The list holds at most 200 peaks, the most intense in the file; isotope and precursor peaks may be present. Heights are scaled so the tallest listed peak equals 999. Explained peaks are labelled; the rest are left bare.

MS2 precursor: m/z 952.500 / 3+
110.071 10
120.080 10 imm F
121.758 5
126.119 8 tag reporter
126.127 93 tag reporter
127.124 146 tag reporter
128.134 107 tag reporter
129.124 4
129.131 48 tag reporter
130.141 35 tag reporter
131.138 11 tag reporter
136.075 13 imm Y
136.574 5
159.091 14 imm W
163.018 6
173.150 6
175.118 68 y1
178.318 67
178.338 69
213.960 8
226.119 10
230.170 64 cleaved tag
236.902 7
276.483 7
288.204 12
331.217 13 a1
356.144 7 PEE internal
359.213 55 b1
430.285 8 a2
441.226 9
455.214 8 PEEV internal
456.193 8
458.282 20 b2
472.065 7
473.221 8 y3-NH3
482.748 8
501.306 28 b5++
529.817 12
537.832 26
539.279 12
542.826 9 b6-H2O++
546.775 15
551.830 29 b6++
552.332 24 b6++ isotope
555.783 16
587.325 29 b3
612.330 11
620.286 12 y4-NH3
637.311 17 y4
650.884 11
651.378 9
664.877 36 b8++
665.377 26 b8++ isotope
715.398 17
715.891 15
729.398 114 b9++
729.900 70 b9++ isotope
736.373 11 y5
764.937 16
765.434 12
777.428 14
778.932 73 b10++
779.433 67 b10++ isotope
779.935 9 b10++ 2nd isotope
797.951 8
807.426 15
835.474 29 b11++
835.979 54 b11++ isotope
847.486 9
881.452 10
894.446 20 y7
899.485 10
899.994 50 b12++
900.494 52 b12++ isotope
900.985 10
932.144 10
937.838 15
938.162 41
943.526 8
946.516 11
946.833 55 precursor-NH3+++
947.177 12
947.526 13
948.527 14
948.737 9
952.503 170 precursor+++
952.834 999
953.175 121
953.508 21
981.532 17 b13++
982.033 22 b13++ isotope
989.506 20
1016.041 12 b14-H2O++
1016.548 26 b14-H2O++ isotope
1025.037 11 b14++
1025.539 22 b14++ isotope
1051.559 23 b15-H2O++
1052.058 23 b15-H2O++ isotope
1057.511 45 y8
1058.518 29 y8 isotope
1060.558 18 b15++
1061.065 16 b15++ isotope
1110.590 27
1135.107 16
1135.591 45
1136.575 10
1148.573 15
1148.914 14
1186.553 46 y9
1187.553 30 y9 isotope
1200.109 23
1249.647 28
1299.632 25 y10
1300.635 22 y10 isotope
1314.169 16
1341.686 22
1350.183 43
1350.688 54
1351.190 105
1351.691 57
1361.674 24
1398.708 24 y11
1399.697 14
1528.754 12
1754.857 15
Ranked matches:
1) (tmt)-EVEGK(tmt)TPEEVIEYSAVFWER, 99%
Chemical formula: C125[13C]8H201N27[15N]2O40
Monoisotopic mass: 2854.4795 Da
Intensity explained: 48%
Bonds covered: 15 of 19
Protein: SWI/SNF-related matrix-associated actin-dependent regulator of chromatin subfamily A member 5 (SMARCA5, O60264)
Stretches of unproven order: G4-K5, P7-E8, F17-E19

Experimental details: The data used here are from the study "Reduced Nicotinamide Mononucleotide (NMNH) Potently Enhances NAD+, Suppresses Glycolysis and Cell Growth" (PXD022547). Organism: Homo sapiens. Proteins extracted in 8 M urea, reduced, alkylated, trypsin digested 14 h, TMT sixplex labelled, pooled, desalted, HPLC fractionated; nano-LC-MS/MS on Orbitrap Fusion Lumos in data-dependent acquisition. Peptides were produced with trypsin as the protease. Acquisition: HCD on Orbitrap Fusion Lumos.